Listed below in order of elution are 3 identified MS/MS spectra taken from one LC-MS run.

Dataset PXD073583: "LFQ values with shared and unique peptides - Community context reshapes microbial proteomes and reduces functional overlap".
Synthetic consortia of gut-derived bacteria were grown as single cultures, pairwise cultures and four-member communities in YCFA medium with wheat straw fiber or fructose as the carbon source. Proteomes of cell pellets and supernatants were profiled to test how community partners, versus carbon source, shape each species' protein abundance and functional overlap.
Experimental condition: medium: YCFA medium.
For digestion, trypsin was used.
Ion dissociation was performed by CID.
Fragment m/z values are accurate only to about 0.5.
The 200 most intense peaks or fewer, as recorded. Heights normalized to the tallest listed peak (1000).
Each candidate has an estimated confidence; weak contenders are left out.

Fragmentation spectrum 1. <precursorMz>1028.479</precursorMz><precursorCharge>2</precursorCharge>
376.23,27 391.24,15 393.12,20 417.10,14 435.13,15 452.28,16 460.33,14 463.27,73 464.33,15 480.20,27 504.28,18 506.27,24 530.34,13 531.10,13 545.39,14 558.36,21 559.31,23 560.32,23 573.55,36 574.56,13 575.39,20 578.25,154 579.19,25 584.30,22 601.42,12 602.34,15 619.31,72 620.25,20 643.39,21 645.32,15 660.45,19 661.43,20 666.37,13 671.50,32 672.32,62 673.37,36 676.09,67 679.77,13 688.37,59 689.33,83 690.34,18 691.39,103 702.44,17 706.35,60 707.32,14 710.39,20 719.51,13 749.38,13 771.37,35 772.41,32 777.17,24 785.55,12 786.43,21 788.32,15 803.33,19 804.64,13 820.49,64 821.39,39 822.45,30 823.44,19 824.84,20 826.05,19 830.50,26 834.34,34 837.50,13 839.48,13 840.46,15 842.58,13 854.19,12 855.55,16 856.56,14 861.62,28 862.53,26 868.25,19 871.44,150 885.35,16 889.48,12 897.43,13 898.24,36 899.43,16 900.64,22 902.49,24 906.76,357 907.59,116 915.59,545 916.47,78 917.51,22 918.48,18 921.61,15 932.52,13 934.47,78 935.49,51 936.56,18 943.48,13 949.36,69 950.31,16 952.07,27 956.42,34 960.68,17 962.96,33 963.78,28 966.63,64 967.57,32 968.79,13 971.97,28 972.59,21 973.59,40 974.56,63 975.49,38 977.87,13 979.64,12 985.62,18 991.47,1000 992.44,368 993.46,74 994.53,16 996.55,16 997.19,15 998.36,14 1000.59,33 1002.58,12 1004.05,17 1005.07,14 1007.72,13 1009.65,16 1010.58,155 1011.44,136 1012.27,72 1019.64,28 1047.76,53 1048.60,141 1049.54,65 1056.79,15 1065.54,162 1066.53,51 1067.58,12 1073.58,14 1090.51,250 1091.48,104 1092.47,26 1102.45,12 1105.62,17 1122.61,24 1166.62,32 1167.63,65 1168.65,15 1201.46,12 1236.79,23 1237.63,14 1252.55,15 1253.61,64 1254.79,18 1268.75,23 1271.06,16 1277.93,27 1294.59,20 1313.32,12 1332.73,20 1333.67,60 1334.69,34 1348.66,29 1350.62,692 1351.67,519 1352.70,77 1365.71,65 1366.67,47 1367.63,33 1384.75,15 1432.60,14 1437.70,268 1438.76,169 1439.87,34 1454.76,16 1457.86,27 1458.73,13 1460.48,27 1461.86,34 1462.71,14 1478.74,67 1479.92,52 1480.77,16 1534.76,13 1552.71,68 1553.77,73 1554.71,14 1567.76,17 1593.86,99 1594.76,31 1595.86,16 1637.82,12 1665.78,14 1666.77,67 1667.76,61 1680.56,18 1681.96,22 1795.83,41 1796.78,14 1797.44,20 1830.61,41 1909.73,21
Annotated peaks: y3 +DNK (376.23) | y4 +S (463.27) | y5 +D (578.25) | y6 +I (691.39) | y7 +E (820.49) | y8 +N (934.47) | y9 +G (991.47) | y10 +V (1090.51) | y11 +Y (1253.61) | y12 +P (1350.62) | y13 +S (1437.70) | y14 +D (1552.71) | y15 +N (1666.77) | y16^2 +Y (915.59) | y17^2 +L (971.97) | b5 (619.31) | b6 +S (706.35) | b8 +PY (966.63) | b9 +V (1065.54) | b10 +G (1122.61) | b12 +NE (1365.71) | b13 +I (1478.74) | b14 +D (1593.86) | b16 +SD (1795.83) | y5-H2O (560.32) | y12-NH3 (1333.67) | b6-H2O (688.37) | b6-NH3 (689.33) | b7-NH3 (786.43) | b9-NH3 (1048.60) | b12-NH3 (1348.66) | y4 M+1 (464.33) | y5 M+1 (579.19) | b5 M+1 (620.25) | b6-NH3 M+1 (690.34) | b6 M+1 (707.32) | y7 M+1 (821.39) | y8 M+1 (935.49) | b8 M+1 (967.57) | y9 M+1 (992.44) | b9-NH3 M+1 (1049.54) | b9 M+1 (1066.53) | y10 M+1 (1091.48) | y11 M+1 (1254.79) | y12-NH3 M+1 (1334.69) | y12 M+1 (1351.67) | b12 M+1 (1366.67) | y13 M+1 (1438.76) | b13 M+1 (1479.92) | y14 M+1 (1553.77) | b14 M+1 (1594.76) | y15 M+1 (1667.76) | b16 M+1 (1796.78)
Match: ILYNDSPYVGNEIDSDNK
Match confidence: 0.99
Close rivals: n/a
Mods: none; Chemical formula: C89H134N22O34; Residues the ladder does not order: N17-K18

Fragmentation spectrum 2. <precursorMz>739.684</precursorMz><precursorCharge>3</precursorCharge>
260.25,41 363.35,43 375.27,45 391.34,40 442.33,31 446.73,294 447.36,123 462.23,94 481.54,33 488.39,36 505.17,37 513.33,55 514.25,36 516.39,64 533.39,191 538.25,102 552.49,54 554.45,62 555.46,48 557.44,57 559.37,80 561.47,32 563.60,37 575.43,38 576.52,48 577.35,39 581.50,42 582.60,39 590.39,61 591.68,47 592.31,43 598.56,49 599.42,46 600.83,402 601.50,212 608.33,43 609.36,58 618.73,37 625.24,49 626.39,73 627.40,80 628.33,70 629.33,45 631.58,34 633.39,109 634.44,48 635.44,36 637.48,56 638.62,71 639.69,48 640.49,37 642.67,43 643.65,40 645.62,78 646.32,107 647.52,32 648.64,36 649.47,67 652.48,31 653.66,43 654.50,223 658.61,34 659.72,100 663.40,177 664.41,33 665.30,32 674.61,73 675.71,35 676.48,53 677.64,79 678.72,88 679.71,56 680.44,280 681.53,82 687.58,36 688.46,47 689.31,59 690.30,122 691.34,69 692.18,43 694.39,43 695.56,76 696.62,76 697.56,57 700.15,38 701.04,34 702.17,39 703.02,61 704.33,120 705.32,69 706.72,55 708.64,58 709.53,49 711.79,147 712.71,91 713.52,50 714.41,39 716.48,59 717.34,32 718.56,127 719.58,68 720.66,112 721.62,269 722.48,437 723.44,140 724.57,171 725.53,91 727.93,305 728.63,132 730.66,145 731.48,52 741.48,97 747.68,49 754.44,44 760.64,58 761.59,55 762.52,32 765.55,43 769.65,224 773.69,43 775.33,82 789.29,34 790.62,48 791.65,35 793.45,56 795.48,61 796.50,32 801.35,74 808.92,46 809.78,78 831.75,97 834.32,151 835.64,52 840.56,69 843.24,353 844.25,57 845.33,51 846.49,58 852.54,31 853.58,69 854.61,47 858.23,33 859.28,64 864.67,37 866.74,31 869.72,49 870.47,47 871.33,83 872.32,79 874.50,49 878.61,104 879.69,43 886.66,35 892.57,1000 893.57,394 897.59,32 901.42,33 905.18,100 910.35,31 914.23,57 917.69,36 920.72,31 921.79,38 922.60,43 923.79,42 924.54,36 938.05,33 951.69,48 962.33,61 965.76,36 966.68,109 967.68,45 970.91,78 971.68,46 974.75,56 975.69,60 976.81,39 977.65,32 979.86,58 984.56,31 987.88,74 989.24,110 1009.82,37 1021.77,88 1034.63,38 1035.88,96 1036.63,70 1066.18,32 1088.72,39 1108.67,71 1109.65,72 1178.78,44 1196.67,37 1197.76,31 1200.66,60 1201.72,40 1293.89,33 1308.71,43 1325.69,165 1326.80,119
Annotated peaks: y2 +IK (260.25) | y4 +YD (538.25) | y5 +V (637.48) | y6 +S (724.57) | y7 +A (795.48) | y8 +P (892.57) | y9 +E (1021.77) | y10 +S (1108.67) | y14^2 (769.65) | y15^2 +F (843.24) | y16^2 +A (878.61) | b3 +LYN (391.34) | b4 +A (462.23) | b5 +A (533.39) | b6 +F (680.44) | b8 +GD (852.54) | b10 +EQ (1109.65) | b11 +S (1196.67) | b12 +E (1325.69) | b13^2 +P (711.79) | y17-H2O^2 (905.18) | b12-H2O^2 (654.50) | b12^2 or b6-NH3 (663.40) | b6 M+1 (681.53) | y6 M+1 (725.53) | y7 M+1 (796.50) | y8 M+1 (893.57) | b11 M+1 (1197.76) | b12 M+1 (1326.80)
Match: LYNAAFGDEQSEPASVYDIK
Match confidence: 0.99
Close rivals: n/a
Mods: none; Chemical formula: C99H145N23O35; Residues the ladder does not order: L1-N3, G7-D8, E9-Q10, Y17-D18, I19-K20

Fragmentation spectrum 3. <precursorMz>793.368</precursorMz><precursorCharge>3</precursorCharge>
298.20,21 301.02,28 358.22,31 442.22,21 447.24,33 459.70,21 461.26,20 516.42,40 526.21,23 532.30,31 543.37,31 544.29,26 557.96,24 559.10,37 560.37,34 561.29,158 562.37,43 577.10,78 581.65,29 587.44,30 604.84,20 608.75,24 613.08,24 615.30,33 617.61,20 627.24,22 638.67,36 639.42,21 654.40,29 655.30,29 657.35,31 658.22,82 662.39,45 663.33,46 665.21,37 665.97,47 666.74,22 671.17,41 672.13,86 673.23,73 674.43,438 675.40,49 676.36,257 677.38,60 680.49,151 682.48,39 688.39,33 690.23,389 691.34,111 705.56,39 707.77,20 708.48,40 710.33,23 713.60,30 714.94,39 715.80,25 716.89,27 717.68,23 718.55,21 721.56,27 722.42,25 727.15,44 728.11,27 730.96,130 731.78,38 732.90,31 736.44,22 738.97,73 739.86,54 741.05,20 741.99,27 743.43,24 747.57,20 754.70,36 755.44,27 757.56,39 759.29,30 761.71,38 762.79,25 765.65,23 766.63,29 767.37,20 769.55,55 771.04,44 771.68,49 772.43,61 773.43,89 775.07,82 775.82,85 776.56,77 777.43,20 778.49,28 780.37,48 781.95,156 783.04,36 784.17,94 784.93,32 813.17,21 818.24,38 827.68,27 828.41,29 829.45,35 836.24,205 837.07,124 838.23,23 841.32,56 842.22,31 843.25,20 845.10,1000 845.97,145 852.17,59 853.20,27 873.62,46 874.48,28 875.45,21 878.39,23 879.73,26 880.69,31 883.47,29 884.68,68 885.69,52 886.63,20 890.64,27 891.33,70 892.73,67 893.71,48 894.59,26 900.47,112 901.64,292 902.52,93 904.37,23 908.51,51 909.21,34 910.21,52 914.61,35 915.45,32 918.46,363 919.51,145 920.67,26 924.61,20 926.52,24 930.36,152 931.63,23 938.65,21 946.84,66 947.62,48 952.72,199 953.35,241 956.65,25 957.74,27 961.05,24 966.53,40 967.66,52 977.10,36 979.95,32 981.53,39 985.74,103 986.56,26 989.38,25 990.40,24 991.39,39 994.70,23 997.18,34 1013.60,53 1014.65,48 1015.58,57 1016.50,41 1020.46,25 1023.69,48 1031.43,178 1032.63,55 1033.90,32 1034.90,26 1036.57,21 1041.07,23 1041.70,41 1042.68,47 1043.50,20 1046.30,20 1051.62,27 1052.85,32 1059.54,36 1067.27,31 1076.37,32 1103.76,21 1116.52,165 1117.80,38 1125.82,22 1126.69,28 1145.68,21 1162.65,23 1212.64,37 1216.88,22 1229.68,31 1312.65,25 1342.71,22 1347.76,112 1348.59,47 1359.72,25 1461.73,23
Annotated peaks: y4 (447.24) | y5 +N (561.29) | y6 +D (676.36) | y8 +EI (918.46) | y9 +I (1031.43) | y15^2 (845.10) | y16^2 +L (901.64) | b6 (690.23) | b9 +PDL (1015.58) | b12 +M[+15.9949]NA (1347.76) | b12^2 (674.43) | b13^2 +I (730.96) | y6-H2O (658.22) | y8-H2O or b16-H2O^2 (900.47) | y5 M+1 (562.37) | y6 M+1 (677.38) | b6 M+1 (691.34) | y8 M+1 (919.51) | b9 M+1 (1016.50) | y9 M+1 (1032.63) | b12 M+1 (1348.59)
Match: FEDGQLPDLM[+15.9949]NAIEIDNNGTR
Match confidence: 0.90
Close rivals: n/a
Mods: oxidation on M10; Chemical formula: C99H156N28O38S; Residues the ladder does not order: F1-Q5, P7-L9, M10-A12, E14-I15, N18-R21